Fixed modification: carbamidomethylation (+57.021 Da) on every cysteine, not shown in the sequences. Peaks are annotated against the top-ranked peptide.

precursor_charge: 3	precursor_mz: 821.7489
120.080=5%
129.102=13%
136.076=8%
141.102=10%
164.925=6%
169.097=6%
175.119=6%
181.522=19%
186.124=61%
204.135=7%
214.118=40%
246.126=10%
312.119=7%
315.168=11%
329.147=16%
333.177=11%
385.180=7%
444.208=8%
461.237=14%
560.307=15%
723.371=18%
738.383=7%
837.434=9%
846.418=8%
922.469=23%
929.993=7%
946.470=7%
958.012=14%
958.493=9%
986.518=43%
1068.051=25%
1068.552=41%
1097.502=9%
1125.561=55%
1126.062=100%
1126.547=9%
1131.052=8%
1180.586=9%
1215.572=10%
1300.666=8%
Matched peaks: 204.14 [y2 +GK] | 333.18 [y3 +E] | 461.24 [y4 +Q] | 560.31 [y5 +V] | 723.37 [y6 +Y] | 922.47 [y8 +AQ] | 837.43 [y16(2+)] | 958.01 [y19(2+) +GAL] | 986.52 [y20(2+) +G] | 1068.05 [y21(2+) +Y] | 1125.56 [y22(2+) +D] | 214.12 [b2 +NV] | 329.15 [b3 +D] | 946.47 [b9] | 129.10 [y1-H2O] | 315.17 [y3-H2O] | 444.21 [y4-NH3] | 312.12 [b3-NH3] | 186.12 [a2] | 136.08 [Imm-Y] | 1068.55 [y21(2+)+i] | 1126.06 [y22(2+)+i]
Sequences that fit: {"NVDYGGALRPGEGAAIAQYVQEGK": "high, 99%"}
PTMs: none
Theoretical neutral mass: 2462.2190 Da
Precursor mass error: +2.4 ppm
Intensity explained: 78%
Cleavages seen: 12 of 23
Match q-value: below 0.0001
Species: Toxoplasma gondii
Precursor neutral mass: 2462.225 Da

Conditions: The sample under study is from Toxoplasma gondii ME49. Conditions of this sample: strain: ME49; extract: in-gel tryptic digest. The peptides come from proteins digested with trypsin. Run on Orbitrap Eclipse.